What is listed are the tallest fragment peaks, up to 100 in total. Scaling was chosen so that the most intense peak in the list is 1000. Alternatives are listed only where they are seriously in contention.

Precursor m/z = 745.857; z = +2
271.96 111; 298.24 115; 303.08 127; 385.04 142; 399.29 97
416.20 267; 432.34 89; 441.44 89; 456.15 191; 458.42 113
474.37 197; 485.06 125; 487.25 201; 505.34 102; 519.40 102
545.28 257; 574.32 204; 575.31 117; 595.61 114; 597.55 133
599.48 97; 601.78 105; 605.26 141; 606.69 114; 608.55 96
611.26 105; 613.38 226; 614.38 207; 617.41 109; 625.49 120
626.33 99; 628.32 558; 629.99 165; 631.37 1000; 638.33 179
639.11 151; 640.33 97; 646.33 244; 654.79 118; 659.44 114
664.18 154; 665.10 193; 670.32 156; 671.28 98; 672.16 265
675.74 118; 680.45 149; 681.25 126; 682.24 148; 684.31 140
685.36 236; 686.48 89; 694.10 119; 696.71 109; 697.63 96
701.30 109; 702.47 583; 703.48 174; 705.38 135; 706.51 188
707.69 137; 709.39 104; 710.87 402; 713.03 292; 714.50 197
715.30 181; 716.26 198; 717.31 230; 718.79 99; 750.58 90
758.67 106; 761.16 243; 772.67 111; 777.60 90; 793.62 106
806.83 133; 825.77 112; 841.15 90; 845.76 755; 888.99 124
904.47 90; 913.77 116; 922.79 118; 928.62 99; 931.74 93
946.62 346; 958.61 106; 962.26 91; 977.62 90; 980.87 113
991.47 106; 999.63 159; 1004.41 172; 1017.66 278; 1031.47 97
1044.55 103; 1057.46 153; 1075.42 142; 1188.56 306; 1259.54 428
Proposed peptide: [Acetyl]-ASDSAATVDGSALAGR
Certainty: 0.99
PTMs: acetylation on the N-terminus
Chemical formula: C59H99N19O26
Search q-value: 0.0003
Measured neutral mass: 1489.699 Da
Explained peaks: y3 at 303.08 | y4 at 416.20 | y5 at 487.25 | y6 at 574.32 | y7 at 631.37 | y9 at 845.76 | y10 at 946.62 | y11 at 1017.66 | b6 at 545.28 | b7 at 646.33 | b11 at 1004.41 | b12 at 1075.42 | b13 at 1188.56 | b14 at 1259.54 | b3-H2O at 298.24 | b5-H2O at 456.15 | b7-H2O at 628.32 | b12-H2O at 1057.46

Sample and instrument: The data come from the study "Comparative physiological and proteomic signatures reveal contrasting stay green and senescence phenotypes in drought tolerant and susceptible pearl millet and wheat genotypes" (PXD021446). Species listed for the study: Triticum aestivum and [Pennisetum] glaucum subsp. monodii. Sample details: extract: total protein, SDS-PAGE pre-fractionated, in-gel tryptic digest. Cleaved with trypsin. The spectra come from LTQ Orbitrap Elite, and fragmentation was by CID. Low-resolution MS/MS; allow 0.5 m/z on fragment masses.